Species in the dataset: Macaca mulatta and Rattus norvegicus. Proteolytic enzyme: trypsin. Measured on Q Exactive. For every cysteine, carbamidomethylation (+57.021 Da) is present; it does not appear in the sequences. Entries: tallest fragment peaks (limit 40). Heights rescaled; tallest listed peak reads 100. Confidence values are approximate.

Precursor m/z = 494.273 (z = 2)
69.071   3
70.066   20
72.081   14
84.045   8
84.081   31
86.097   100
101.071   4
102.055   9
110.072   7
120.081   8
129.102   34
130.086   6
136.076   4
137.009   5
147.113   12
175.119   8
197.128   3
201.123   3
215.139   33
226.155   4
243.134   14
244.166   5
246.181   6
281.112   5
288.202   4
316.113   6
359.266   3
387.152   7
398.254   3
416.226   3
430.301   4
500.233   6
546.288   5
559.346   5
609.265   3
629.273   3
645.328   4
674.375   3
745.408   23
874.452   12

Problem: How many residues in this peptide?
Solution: Residue count: 9.

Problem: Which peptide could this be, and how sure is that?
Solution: IEAN[Deamidated]EALVK
Assignment confidence: 99%

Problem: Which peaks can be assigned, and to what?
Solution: 147.11 = y1; 246.18 = y2; 359.27 = y3; 430.30 = y4; 559.35 = y5; 674.38 = y6; 745.41 = y7; 874.45 = y8; 243.13 = b2; 629.27 = b6; 129.10 = y1-H2O; 130.09 = y1-NH3; 215.14 = a2; 316.11 = int EAN[Deamidated]; 387.15 = int AN[Deamidated]EA; 72.08 = imm. V; 84.05 = imm. E-H2O; 84.08 = imm. K-NH3; 86.10 = imm. L/I; 102.06 = imm. E

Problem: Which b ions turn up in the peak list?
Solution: b2 and b6.

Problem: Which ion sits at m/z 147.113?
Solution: The peak at m/z 147.113 is y1: the last residue (K), charge 1+.